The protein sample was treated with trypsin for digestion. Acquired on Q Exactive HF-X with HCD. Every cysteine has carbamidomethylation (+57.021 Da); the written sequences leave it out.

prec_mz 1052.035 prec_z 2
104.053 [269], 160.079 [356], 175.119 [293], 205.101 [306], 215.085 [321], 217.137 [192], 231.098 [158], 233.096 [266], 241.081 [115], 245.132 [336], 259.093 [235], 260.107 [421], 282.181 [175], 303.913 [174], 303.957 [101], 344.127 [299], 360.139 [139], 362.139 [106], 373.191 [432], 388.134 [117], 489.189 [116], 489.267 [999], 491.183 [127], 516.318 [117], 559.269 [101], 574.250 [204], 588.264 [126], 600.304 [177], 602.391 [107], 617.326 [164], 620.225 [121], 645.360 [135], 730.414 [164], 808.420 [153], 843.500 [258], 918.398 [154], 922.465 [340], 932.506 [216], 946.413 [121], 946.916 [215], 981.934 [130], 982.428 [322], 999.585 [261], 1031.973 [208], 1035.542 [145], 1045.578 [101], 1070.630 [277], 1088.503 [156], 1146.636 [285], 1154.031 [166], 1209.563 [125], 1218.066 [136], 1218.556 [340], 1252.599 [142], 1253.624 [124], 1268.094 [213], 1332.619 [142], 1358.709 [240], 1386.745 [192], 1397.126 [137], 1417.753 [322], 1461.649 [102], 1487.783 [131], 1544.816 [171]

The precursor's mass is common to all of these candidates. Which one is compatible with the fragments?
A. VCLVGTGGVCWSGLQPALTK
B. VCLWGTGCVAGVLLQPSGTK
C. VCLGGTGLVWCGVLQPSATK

Answer B: VCLWGTGCVAGVLLQPSGTK. Match counts for b and y ions: 2 for A, 12 for B and 3 for C.

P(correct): 0.90
Annotation:
489.27 y5
617.33 y6
730.41 y7
843.50 y8
999.59 y10
1070.63 y11
1386.75 y14
1487.78 y15
1544.82 y16
260.11 b2
373.19 b3
559.27 b4
600.30 y6-NH3
Apparently also in the isolation window: MLVDDIGDVTITNDGATILK, charge 2, m/z 1052.55; its peaks: b2 245.13, y6 602.39, y9 932.51, y11 1146.64, y14 1417.75